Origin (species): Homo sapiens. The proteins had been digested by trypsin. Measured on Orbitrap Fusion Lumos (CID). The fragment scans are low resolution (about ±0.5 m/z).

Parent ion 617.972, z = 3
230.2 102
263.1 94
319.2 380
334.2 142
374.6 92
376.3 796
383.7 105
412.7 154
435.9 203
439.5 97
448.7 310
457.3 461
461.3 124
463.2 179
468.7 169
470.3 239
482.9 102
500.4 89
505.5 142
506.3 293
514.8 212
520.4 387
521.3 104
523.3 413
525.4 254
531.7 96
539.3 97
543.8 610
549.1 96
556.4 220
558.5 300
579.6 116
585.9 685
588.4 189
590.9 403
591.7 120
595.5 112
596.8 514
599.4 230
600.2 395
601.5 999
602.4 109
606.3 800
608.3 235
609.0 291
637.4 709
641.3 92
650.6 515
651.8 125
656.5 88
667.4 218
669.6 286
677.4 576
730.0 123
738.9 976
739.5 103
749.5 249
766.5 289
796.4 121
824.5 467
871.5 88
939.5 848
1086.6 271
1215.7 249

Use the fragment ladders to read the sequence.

The precursor appears at m/z 617.972 with charge 3+; its neutral mass is 1850.894 Da.

In the y series, reading runs from the C-terminus and begins at water plus a proton (19.018):
y1 376.3: +357.3 = K(+229.16)
y2 523.3: +147.0 = maybe F, or M(+15.99)
y3 637.4: +114.1 = N
y4 766.5: +129.1 = E
Last y ion to whole peptide (MH+): 1085.4 = an unresolved gap

Stepping through the b ions from the N-terminus, beginning from a proton (1.007):
b 606.3: +605.3 = an unresolved gap
b 677.4: +71.1 = A
b 824.5: +147.1 = F
b 939.5: +115.0 = D
b 1086.6: +147.1 = F
b 1215.7: +129.1 = E
Step from the final b ion to the whole peptide (MH+ - H2O): 618.2 = an unresolved gap

What the steps support is [605.3 Da]AFDFEN[147.0 Da]K[TMT6plex]; they leave the rest open.

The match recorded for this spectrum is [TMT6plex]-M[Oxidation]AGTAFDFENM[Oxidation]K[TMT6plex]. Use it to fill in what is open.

[TMT6plex]-M[Oxidation]AGT accounts for the 605.3 gap (calc. 605.305).
M[Oxidation] accounts for the 147.0 gap (calc. 147.035).
The whole peptide comes to 1850.895 Da, against 1850.894 measured.

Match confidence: 0.99
Annotation:
939.5: b7
606.3: b4
376.3: y1
637.4: y3
543.8: b8++
677.4: b5
824.5: b6
457.3: y5++
523.3: y2
319.2: y3++
766.5: y4
1086.6: b8
1215.7: b9
470.3: b7++
608.3: b9++
599.4: b9-H2O++
514.8: y6++
588.4: y7++ or b4-H2O
412.7: b6++
461.3: b7-H2O++
656.5: b10-H2O++